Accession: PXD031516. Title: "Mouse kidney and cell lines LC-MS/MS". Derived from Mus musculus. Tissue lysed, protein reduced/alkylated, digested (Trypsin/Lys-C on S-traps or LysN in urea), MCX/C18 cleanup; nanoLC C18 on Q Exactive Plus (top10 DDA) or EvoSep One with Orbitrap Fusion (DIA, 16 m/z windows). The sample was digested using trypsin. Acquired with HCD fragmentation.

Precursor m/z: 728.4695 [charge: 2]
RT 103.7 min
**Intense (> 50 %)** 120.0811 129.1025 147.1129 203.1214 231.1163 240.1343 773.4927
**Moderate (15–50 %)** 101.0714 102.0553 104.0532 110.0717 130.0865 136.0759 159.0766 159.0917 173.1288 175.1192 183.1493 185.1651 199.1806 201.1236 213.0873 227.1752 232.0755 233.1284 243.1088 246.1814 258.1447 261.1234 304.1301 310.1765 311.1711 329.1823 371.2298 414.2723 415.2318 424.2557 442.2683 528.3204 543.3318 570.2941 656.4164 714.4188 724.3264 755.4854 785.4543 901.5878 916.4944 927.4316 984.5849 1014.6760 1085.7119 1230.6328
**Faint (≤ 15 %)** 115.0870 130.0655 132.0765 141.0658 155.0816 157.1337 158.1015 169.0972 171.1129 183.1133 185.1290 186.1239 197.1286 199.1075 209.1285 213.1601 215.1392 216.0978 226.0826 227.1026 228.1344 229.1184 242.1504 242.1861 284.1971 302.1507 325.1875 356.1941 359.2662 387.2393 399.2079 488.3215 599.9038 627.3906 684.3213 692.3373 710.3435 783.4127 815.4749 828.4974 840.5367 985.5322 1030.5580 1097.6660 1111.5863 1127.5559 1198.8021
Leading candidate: GTVLAIKPFGILVK
Probability correct: 0.99
Formula: C71H122N16O16
Calculated monoisotopic mass: 1454.9225 Da
Precursor error: +1.4 ppm
Matched intensity: 42%
Source protein: Protein RRP5 homolog (Pdcd11, Q6NS46)
Stretches of unproven order: G1-T2, P8-G10
Peak annotations: 120.0811 -> imm. F; 129.1025 -> y1-H2O; 130.0865 -> y1-NH3; 141.0658 -> b2-H2O; 147.1129 -> y1; 159.0766 -> b2; 240.1343 -> b3-H2O; 246.1814 -> y2; 258.1447 -> b3; 284.1971 -> int. VLA; 302.1507 -> int. PFG; 359.2662 -> y3; 371.2298 -> b4; 414.2723 -> a5; 415.2318 -> int. PFGI; 424.2557 -> b5-H2O; 442.2683 -> b5; 528.3204 -> int. PFGIL; 599.9038 -> y11++; 627.3906 -> int. PFGILV; 773.4927 -> y7; 901.5878 -> y8; 984.5849 -> b10; 1014.6760 -> y9; 1085.7119 -> y10; 1097.6660 -> b11; 1198.8021 -> y11